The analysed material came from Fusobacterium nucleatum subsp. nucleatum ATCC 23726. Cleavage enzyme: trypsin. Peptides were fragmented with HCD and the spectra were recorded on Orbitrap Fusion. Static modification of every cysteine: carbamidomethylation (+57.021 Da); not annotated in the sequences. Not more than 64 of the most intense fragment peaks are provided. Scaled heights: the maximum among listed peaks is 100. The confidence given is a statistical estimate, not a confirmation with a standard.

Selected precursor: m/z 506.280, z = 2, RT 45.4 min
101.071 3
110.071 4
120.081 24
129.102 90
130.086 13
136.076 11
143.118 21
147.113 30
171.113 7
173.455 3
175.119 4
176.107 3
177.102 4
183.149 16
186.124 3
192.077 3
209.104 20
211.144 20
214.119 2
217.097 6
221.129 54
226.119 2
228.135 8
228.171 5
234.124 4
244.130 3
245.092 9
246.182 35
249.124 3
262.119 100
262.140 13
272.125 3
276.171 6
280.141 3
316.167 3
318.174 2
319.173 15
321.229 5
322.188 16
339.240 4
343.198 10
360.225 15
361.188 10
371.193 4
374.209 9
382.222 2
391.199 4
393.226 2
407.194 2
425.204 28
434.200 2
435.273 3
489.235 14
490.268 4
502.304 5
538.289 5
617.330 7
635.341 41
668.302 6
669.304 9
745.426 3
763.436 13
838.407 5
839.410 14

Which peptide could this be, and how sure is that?
TFKPIYDK
Reliability: 99%

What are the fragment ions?
120.081 (imm. F) | 129.102 (y1-H2O) | 130.086 (y1-NH3) | 136.076 (imm. Y) | 147.113 (y1) | 221.129 (a2) | 244.130 (y2-H2O) | 249.124 (b2) | 262.140 (y2) | 318.174 (y5++) | 339.240 (int(KPI)) | 374.209 (int(PIY)) | 382.222 (y6++) | 407.194 (y3-H2O) | 425.204 (y3) | 489.235 (int(PIYD)) | 502.304 (int(KPIY)) | 538.289 (y4) | 617.330 (y5-H2O) | 635.341 (y5) | 745.426 (y6-H2O) | 763.436 (y6)
Probable second peptide in the scan: AVGLYADGSR, 2+, precursor 504.76. Ions: 171.113 (b2) | 175.119 (y1) | 228.135 (b3) | 319.173 (y3) | 434.200 (y4) | 668.302 (y6) | 838.407 (y8)